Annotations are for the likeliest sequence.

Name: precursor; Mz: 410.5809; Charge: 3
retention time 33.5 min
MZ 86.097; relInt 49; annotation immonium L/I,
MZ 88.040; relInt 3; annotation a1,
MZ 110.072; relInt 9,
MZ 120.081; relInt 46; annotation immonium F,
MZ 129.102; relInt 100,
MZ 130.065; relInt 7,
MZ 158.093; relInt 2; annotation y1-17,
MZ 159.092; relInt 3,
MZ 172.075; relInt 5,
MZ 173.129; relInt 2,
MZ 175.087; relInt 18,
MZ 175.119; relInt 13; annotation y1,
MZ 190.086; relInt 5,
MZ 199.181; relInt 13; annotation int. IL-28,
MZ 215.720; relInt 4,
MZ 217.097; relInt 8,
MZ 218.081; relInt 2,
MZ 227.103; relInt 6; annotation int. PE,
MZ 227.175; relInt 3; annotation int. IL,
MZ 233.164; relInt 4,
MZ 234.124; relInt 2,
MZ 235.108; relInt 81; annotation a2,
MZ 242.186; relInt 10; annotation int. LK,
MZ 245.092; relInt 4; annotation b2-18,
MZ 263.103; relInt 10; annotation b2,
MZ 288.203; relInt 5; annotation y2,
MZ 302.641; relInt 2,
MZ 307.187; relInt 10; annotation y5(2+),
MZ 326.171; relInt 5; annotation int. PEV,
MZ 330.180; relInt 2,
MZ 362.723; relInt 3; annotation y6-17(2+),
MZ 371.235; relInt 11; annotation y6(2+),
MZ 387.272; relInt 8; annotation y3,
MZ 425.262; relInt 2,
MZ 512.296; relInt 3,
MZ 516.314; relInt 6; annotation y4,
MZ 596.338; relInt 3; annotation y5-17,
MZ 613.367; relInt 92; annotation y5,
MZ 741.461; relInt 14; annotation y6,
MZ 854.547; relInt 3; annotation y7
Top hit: DFILKPEVLR
Confidence: confident
Modifications: none | Theoretical neutral mass: 1228.7180 Da | Precursor error: +2.4 ppm | Explained intensity: 69% | Cleavages seen: 8 of 9 | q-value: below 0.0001 | Protein: RNA helicase (EmuJ_000546900, A0A068Y0Y7) | Location: 47-56 | Protein's organism: Echinococcus multilocularis | Order not fixed by the main ion series: D1-F2

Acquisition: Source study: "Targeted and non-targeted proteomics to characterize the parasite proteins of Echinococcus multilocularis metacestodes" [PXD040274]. In terms of species, the sample is from Echinococcus multilocularis. Enzyme used for proteolysis: trypsin. Spectra were acquired by HCD fragmentation.